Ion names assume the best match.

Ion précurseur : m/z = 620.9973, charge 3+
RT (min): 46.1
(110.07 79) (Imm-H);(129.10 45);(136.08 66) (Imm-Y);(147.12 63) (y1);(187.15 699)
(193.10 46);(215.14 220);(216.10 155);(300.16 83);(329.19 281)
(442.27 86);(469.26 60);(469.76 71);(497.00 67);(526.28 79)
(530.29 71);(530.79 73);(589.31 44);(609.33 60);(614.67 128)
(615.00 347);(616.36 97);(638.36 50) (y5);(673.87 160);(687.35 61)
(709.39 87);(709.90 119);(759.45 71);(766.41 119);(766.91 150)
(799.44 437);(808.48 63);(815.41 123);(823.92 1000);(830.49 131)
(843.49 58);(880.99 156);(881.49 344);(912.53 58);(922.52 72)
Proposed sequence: (carb)-GNEFVVIHNGIITNYK (toss-up)
Precursor neutral mass: 1859.970 Da

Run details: The sample was taken from Homo sapiens. The enzyme used for digestion was trypsin. These are HCD spectra.